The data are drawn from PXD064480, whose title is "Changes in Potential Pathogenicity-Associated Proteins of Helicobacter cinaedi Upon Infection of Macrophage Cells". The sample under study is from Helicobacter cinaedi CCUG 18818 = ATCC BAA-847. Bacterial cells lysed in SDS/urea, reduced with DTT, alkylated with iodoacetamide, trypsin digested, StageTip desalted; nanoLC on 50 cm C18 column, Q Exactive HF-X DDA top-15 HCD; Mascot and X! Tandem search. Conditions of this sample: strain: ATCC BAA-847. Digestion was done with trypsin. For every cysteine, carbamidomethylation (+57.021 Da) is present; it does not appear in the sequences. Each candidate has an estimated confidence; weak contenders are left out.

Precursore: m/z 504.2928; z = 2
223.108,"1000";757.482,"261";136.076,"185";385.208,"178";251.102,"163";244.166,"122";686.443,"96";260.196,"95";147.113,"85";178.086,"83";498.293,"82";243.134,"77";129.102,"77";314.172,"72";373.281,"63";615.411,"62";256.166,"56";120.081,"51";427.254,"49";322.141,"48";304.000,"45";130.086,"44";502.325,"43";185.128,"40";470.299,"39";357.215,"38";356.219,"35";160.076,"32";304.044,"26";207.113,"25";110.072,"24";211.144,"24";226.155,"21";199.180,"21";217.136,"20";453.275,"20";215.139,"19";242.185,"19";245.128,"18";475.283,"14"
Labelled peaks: y1 +K (147.113); y2 +L (260.196); y3 +I (373.281); y4 +E (502.325); y5 +L (615.411); y6 +A (686.443); y7 +A (757.482); b2 +SY (251.102); b3 +A (322.141); y1-H2O (129.102); y1-NH3 (130.086); y2-H2O (242.185); a2 (223.108); int(AL) (185.128); int(LE-CO) (215.139); int(LE) (243.134); int(AAL) (256.166); int(ALE) (314.172); int(LEI) (356.219); int(AALE) (385.208); int(ALEI) (427.254); immonium Y (136.076)
Peptide call: SYAALEILK (confident, 99%)
Mods: none
Elemental formula: C47H78N10O14
Calculated mass: 1006.5699 Da
Precursor error: +1.1 ppm
Matched intensity: 80%
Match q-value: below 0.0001
Source protein: Periplasmic protein (HCBAA847_2262, A0AAI8QHX2)
Position in protein: 192-200
Precursor neutral mass: 1006.571 Da